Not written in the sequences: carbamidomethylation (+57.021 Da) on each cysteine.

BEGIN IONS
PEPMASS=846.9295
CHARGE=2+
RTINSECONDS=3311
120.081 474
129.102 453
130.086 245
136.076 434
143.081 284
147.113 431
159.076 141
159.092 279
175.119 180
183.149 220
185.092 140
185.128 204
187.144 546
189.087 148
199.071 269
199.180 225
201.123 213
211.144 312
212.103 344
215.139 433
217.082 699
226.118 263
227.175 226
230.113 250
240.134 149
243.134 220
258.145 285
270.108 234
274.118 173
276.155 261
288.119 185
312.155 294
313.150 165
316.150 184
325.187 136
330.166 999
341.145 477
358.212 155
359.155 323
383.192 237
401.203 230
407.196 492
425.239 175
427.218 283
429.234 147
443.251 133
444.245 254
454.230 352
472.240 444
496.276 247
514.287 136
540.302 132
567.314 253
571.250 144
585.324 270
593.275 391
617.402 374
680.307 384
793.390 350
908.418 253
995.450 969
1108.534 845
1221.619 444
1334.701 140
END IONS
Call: AASELLISDLSWMEK, confident, 99%
PTMs: none
Elemental formula: C75H121N17O25S
Calculated mass: 1691.8440 Da
Precursor error: +0.3 ppm
Backbone bonds with an ion: 13 of 14
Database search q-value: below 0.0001
Protein match: Iron-regulated protein (VSAL_I1786, B6EN60)
Location: 219-233
Explained peaks: 147.11 = y1, 276.16 = y2, 407.20 = y3, 593.28 = y4, 680.31 = y5, 793.39 = y6, 908.42 = y7, 995.45 = y8, 1108.53 = y9, 1221.62 = y10, 1334.70 = y11, 143.08 = b2, 230.11 = b3, 359.16 = b4, 472.24 = b5, 585.32 = b6, 129.10 = y1-H2O, 130.09 = y1-NH3, 258.15 = y2-H2O, 212.10 = b3-H2O, 341.15 = b4-H2O, 454.23 = b5-H2O, 567.31 = b6-H2O, 444.25 = a5, 159.08 = int AS, 189.09 = int SE-CO, 199.07 = int SE-H2O, 199.18 = int LL-CO, 201.12 = int IS, 215.14 = int EL-CO, 217.08 = int SE, 227.18 = int LL, 243.13 = int EL, 270.11 = int ASE-H2O, 274.12 = int SW, 288.12 = int ASE, 312.16 = int SEL-H2O, 316.15 = int ISD, 330.17 = int SEL, 401.20 = int ASEL, 429.23 = int LISD, 443.25 = int SELL, 159.09 = imm(W)

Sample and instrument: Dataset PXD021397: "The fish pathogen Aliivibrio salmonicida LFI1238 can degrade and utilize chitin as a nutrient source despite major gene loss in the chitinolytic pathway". Material from Aliivibrio salmonicida LFI1238 was analysed. Recorded for this sample: strain: LFI1238; medium: minimal medium with 1% beta-chitin as sole carbon source; time: mid-exponential phase. The protease used was trypsin. Note that the data were acquired on Q Exactive with HCD fragmentation.